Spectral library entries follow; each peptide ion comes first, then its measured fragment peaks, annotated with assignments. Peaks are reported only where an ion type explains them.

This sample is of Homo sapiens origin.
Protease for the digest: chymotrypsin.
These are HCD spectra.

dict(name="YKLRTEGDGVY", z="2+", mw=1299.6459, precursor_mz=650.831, mz_array=[129.102, 136.076, 157.097, 182.081, 281.150, 292.166, 440.191, 482.249, 501.754, 510.760, 551.289, 560.294, 561.350, 569.298, 642.324, 791.441, 848.461, 896.412, 963.490, 992.512, 1002.502, 1003.492, 1009.496, 1020.511, 1091.585, 1101.571, 1119.579, 1137.587], intensity_array=[413, 531, 32, 652, 102, 71, 40, 96, 47, 343, 50, 349, 37, 43, 32, 121, 52, 85, 234, 74, 34, 31, 318, 999, 387, 33, 507, 50], ann=["int GV-CO", "imm. Y", "int GV", "y1", "y2", "b2", "y8-NH3++", "b8++", "b9-H2O++", "b9++", "b10-H2O++", "b10++", "b4", "y10++", "prec-NH3++", "b6", "b7", "y8", "b8", "a9", "b9-H2O", "b9-NH3", "y9", "b9", "a10", "b10-H2O", "b10", "y10"])
How sure: confident, 99%